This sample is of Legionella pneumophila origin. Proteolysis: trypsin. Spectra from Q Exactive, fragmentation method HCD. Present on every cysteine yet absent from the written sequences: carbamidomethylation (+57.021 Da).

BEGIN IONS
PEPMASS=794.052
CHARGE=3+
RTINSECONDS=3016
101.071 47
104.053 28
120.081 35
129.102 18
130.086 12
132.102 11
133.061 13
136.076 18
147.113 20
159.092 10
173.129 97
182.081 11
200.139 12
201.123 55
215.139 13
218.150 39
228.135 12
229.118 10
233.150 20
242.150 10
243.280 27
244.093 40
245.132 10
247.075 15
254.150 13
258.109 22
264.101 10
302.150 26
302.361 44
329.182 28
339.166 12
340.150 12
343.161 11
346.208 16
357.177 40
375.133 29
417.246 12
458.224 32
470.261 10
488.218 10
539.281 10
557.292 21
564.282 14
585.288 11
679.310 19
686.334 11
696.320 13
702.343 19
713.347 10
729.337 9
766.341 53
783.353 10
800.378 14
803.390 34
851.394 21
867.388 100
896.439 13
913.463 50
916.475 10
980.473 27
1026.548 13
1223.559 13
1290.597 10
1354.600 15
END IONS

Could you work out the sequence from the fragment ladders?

The uncharged mass of the precursor at m/z 794.052 (3+) is 2379.134 Da.

y ladder, read from the C-terminal end, beginning with water plus a proton (19.018):
y1 147.113: +128.095 = K
y2 218.150: +71.037 = A
y3 346.208: +128.058 = Q
y4 417.246: +71.038 = A
y5 564.282: +147.036 = M(+15.99)
y6 679.310: +115.028 = D
y7 766.341: +87.031 = S
y8 867.388: +101.047 = T
y9 980.473: +113.085 = L/I
y11 1223.559: +243.086 = a gap, perhaps D + Q, or E + N, or G + W
y12 1354.600: +131.041 = M
From the last y ion up to MH+: 1025.54 = residues left unassigned

The b series is read from the N-terminus and starts from a proton (1.007):
b2 201.123: +200.116 = a gap, perhaps L/I + S, or T + V
b3 329.182: +128.059 = Q
b4 458.224: +129.042 = E
b5 557.292: +99.068 = V
b6 686.334: +129.042 = E
b7 800.378: +114.044 = N
b8 913.463: +113.085 = L/I
b9 1026.548: +113.085 = L/I

Putting the steps together: <gap 200.116>QEVENLLM<gap 243.086>LTSDM(+15.99)AQAK. This is not a full sequence. L is written for L/I.

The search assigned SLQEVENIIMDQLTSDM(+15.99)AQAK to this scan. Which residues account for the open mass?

SL weighs 200.116, for the gap of 200.116.
DQ weighs 243.086, for the gap of 243.086.
The peptide's calculated mass is 2379.130 Da.

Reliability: 99%
Peak assignments: [(867.388, "y8"), (173.129, "a2"), (201.123, "b2"), (766.341, "y7"), (913.463, "b8"), (101.071, "immonium Q"), (244.093, "int EN"), (357.177, "int QEV"), (218.150, "y2"), (803.390, "y8-CH4SO"), (458.224, "b4"), (375.133, "int MDQ"), (104.053, "immonium M"), (329.182, "b3"), (980.473, "y9"), (258.109, "int QE"), (557.292, "b5"), (147.113, "y1"), (679.310, "y6"), (702.343, "y7-CH4SO"), (129.102, "y1-H2O"), (346.208, "y3"), (1354.600, "y12"), (247.075, "int MD"), (800.378, "b7"), (564.282, "y5"), (1223.559, "y11"), (1026.548, "b9"), (896.439, "b8-NH3"), (215.139, "int LT"), (200.139, "y2-H2O"), (130.086, "y1-NH3"), (228.135, "int NI"), (417.246, "y4"), (339.166, "int QEV-H2O"), (343.161, "int VEN"), (686.334, "b6"), (916.475, "y9-CH4SO"), (488.218, "int IMDQ"), (539.281, "b5-H2O"), (470.261, "int LQEV"), (229.118, "int EV"), (1290.597, "y12-CH4SO"), (242.150, "int LQ"), (783.353, "b7-NH3"), (245.132, "int IM")]